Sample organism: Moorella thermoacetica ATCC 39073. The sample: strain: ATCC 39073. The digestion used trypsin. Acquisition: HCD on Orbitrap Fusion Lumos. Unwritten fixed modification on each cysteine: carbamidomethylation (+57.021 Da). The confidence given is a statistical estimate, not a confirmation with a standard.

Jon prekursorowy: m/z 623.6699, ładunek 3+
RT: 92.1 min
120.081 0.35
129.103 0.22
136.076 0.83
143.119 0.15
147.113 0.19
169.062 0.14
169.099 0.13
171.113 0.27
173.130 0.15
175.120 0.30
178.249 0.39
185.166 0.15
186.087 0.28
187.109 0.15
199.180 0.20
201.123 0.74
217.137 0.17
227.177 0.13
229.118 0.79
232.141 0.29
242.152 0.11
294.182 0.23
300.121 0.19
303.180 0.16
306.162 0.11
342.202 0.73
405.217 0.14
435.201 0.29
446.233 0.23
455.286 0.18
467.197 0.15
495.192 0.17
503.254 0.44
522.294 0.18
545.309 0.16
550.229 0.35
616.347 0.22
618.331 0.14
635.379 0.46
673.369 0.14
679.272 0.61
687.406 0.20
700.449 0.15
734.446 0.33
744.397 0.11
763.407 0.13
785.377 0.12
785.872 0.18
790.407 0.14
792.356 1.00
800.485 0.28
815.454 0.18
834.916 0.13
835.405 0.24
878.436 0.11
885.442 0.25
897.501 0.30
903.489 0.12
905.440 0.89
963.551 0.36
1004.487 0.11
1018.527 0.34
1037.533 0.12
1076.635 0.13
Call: VDSFLNHQIDPVLMLK - low, 60% or something else - low, 40%
Observed mass: 1867.988 Da
Assignments:
120.081	F immonium
129.103	y1-H2O
147.113	y1
187.109	a2
700.449	y6
815.454	y7
Apparently also in the isolation window: DLLLLEDEMR (2+, m/z 623.82): y1 175.120, b2 229.118, y2 306.162, b3 342.202, y3 435.201, b4 455.286, y4 550.229, y5 679.272, y6 792.356, y7 905.440, y8 1018.527